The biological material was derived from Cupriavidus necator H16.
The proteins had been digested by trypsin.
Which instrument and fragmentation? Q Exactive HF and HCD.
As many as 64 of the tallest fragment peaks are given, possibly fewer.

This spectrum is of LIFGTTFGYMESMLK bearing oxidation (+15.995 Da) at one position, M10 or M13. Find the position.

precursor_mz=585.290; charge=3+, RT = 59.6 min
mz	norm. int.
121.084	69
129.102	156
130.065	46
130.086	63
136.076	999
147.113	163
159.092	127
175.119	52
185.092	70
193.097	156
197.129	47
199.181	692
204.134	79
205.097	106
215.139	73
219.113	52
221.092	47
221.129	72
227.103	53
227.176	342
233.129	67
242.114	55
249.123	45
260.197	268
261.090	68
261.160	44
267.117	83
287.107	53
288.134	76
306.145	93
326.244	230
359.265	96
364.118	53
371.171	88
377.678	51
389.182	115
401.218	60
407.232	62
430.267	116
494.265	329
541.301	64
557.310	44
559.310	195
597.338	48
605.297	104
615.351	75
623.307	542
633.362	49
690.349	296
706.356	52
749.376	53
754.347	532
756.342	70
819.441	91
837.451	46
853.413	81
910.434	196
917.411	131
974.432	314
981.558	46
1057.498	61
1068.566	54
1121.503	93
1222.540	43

The residue carrying it is M13: LIFGTTFGYMESM(ox)LK. Localization to M13 is in line with y3 at 407.232, y4 at 494.265 and y5 at 623.307; localization to M10 is not.

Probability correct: 99%
Fragment matches: y1-H2O = 129.10; y1-NH3 = 130.09; imm(Y) = 136.08; y1 = 147.11; GY-CO internal = 193.10; a2 = 199.18; FG internal = 205.10; GY internal = 221.09; TF-CO internal = 221.13; b2 = 227.18; TF internal = 249.12; y2 = 260.20; ME internal = 261.09; IF internal = 261.16; FGT-H2O internal = 288.13; FGT internal = 306.15; ESM(ox) internal = 364.12; y6^2+ = 377.68; y3 = 407.23; y4-CH4SO = 430.27; y4 = 494.27; y5-CH4SO = 559.31; y5-H2O = 605.30; b6-H2O = 615.35; y5 = 623.31; b6 = 633.36; y6-CH4SO = 690.35; y6 = 754.35; b8-H2O = 819.44; b8 = 837.45; y7-CH4SO = 853.41; y8-CH4SO = 910.43; y7 = 917.41; y8 = 974.43; y9-CH4SO = 1057.50; y9 = 1121.50; y10 = 1222.54